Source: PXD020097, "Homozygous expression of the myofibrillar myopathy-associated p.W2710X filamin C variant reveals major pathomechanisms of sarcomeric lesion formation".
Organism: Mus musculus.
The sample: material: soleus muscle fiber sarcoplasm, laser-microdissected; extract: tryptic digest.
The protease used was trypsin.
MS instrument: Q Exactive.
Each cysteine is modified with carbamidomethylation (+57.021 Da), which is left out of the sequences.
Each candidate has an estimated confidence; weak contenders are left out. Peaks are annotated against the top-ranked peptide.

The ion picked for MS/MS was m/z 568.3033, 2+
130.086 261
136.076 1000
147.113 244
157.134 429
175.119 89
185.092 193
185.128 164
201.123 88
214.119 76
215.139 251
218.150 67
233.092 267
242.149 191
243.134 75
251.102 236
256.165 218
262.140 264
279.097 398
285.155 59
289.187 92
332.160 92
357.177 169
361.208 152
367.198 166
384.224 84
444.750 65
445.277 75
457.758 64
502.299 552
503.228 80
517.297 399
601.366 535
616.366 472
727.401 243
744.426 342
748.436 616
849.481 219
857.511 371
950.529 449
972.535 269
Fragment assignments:
m/z 136.076: Y immonium
m/z 616.366: y5
m/z 517.297: y4
m/z 279.097: b2
m/z 857.511: y7
m/z 744.426: y6
m/z 972.535: y8
m/z 262.140: y2
m/z 130.086: y1-NH3
m/z 147.113: y1
m/z 727.401: y6-NH3
m/z 251.102: a2
m/z 256.165: internal-VK[+27.9949]
m/z 242.149: internal-LQ
m/z 357.177: internal-DLQ
m/z 361.208: y3
m/z 384.224: internal-QVK[+27.9949]
Match: YDLQVK[+27.9949]VDK
Posterior probability: 90%
Chemical formula: C51H82N12O17 | Theoretical neutral mass: 1134.5921 Da | Error: -0.0 ppm | Share of listed intensity explained: 53% | From protein: Myosin-binding protein C, slow-type (Mybpc1, A0A571BEN1) | Precursor neutral mass: 1134.592 Da | Order not shown by the fragments: none